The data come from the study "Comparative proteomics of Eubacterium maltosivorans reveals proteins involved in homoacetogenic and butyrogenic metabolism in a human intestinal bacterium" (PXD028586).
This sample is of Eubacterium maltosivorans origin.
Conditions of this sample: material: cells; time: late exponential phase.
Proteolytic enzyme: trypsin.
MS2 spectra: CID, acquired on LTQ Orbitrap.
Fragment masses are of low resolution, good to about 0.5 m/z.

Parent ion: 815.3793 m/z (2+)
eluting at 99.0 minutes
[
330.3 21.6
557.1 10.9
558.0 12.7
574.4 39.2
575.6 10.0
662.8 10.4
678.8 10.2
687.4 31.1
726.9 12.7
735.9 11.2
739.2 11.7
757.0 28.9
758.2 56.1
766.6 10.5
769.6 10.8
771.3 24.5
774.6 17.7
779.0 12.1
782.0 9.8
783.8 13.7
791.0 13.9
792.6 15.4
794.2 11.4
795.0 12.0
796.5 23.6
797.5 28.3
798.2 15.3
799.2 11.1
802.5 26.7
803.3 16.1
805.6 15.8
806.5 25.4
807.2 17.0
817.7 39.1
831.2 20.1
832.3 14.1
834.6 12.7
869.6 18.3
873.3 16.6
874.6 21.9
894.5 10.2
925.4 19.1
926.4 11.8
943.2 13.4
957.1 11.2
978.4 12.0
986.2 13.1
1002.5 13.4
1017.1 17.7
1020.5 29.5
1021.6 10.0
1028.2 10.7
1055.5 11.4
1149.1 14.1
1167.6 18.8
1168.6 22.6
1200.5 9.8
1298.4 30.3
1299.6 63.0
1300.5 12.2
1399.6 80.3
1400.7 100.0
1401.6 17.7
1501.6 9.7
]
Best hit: DTMDFFADIPSKDK
Probability: 99%
PTMs: none | Elemental formula: C72H108N16O25S | Calculated mass: 1628.7392 Da | Backbone bonds with an ion: 7 of 13 | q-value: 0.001 | Protein: Alpha/beta hydrolase (CPZ25_016475, A0A4P9CB59) | Location: 221-234 | Species: Eubacterium maltosivorans | Observed mass: 1628.744 Da | Residues the ladder does not order: T2-D4, P10-K14
Identified fragments:
m/z 758.2: y13++
m/z 574.4: y5+
m/z 687.4: y6+
m/z 1020.5: y9+
m/z 757.0: b6+
m/z 802.5: y7+
m/z 806.5: precursor-H2O++
m/z 925.4: b8-H2O+
m/z 1167.6: y10+
m/z 873.3: y8+
m/z 803.3: y7+ isotope
m/z 943.2: b8+
m/z 1002.5: y9-H2O+
m/z 926.4: b8-H2O+ isotope
m/z 739.2: b6-H2O+
m/z 1021.6: y9+ isotope